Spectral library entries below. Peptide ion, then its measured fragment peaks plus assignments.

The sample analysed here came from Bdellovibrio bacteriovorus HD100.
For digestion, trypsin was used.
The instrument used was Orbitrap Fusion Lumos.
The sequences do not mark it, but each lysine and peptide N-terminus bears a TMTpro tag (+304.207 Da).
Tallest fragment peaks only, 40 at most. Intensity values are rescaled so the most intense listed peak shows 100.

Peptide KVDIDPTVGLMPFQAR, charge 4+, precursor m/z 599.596
175.118 4 y1
217.134 3 int PF-CO
226.822 7
245.128 2 int PF
309.671 10 y5^2
369.262 3 b1^2
373.186 5 int PFQ
374.215 3 y3
375.191 2 y6^2
418.795 5 b2^2
444.222 2 int PFQA
475.808 2
476.309 32 b3^2
477.633 5
521.282 8 y4
532.851 11 b4^2
581.358 3 b5-H2O^2
589.862 7
590.364 100 b5^2
601.308 6 y5-NH3
618.335 65 y5
638.890 6 b6^2
667.402 6
675.415 4
680.408 26 b7-H2O^2
689.414 28 b7^2
724.949 2
729.942 2 b8-H2O^2
738.948 6 b8^2
749.374 15 y6
758.453 2 b9-H2O^2
767.458 28 b9^2
824.002 2 b10^2
862.461 3 y7
919.480 18 y8
1018.565 6
1020.584 2
1022.598 2
1023.599 3
1179.719 3 b5
Certainty: 99%

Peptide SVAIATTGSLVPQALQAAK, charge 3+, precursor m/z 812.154
226.119 28 int PQ
226.822 34
297.155 51 int PQA
329.145 10
338.222 15
373.739 31
382.244 11
410.238 20 int PQAL
415.258 33
424.264 37
451.320 51 y1
456.777 31
465.782 69
491.314 15 b2
494.293 60
519.798 12
522.356 79 y2
528.803 29
537.807 29
562.351 51 b3
565.846 34 y8^2
593.393 66 y3
609.334 13 int PQALQA
675.436 74 b4
704.428 9 y4-NH3
721.451 40 y4
746.472 71 b5
829.510 10 b6-H2O
834.535 32 y5
847.520 32 b6
905.571 22 y6
1005.587 12 b8
1074.611 42 b9-H2O
1092.619 22 b9
1130.683 100 y8
1187.698 26 b10-H2O
1205.708 17 b10
1304.775 32 b11
1467.783 11
1469.792 11
Certainty: 99%

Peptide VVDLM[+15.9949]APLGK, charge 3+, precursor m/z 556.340
183.149 20 int PL-CO
211.143 8 int PL
214.107 4
226.822 22
230.170 5
282.181 3 int APL
305.214 5 intact tag
309.693 2
329.134 6
359.742 26 y4^2
366.234 9
376.288 6 a1
388.288 3
395.261 3 y5^2
404.282 21 b1
407.753 3
429.275 6
430.746 3
439.754 6
451.320 15 y1
503.351 12 b2
507.338 4
508.341 86 y2
534.657 4
617.374 7
618.378 100 b3
621.424 36 y3
635.407 2
671.403 5
703.461 4
717.474 3
718.477 43 y4
723.926 3
730.464 2
731.461 76 b4
789.514 7 y5
814.498 10 b5-CH4SO
878.495 16 b5
885.533 5 b6-CH4SO
949.536 10 b6
Certainty: 99%

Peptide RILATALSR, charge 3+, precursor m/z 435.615
110.071 61
175.119 53 y1
209.055 10
223.155 7
226.825 40
231.161 20 b1^2
245.124 17 y2-NH3
251.150 7
272.134 11
274.691 7
305.214 13 intact tag
344.191 14
348.257 16
355.719 11
358.208 9 y3-NH3
375.234 12 y3
376.251 88
399.709 7
430.287 16 b5^2
444.288 29
446.271 21 y4
465.806 42 b6^2
489.334 49
547.319 37 y5
549.313 46
550.315 47
557.372 36 b2-NH3
572.352 100
574.357 83
617.394 45
618.354 33 y6
670.458 15 b3-NH3
686.371 20
687.375 34
731.440 35 y7
798.404 11
815.434 13
844.521 34 y8
928.520 7
930.609 7 b6
Certainty: 99%